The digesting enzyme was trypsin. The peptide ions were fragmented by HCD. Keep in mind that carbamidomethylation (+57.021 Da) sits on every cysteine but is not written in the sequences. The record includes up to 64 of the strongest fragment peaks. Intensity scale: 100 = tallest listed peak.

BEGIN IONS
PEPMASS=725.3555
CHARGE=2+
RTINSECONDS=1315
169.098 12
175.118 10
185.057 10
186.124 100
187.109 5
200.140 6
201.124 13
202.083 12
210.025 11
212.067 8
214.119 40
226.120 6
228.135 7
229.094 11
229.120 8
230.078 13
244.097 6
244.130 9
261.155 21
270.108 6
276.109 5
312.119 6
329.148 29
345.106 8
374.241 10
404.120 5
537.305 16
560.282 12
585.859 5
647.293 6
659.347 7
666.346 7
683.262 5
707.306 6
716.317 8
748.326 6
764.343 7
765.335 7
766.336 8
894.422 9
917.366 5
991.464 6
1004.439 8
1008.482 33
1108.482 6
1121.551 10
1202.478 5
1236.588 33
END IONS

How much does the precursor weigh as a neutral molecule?
1448.696 Da, found by subtracting 1.00728 from the m/z and multiplying the difference by 2.

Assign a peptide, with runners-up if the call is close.
NVDINNNEYLNK (confident, 99%)

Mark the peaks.
a2 at 186.12 | int(IN-CO) at 200.14 | int(DI-CO) at 201.12 | b2 at 214.12 | int(IN) at 228.14 | int(NN) at 229.09 | int(DI) at 229.12 | y2-NH3 at 244.13 | y2 at 261.16 | b3-NH3 at 312.12 | b3 at 329.15 | y3 at 374.24 | y4 at 537.31 | y5 at 666.35 | b7-H2O at 766.34 | y7 at 894.42 | y8-NH3 at 991.46 | y8 at 1008.48 | y9 at 1121.55 | y10 at 1236.59

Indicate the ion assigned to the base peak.
The peak at m/z 186.124 belongs to a2, i.e. the first 2 residues (NV), charge 1+, minus CO.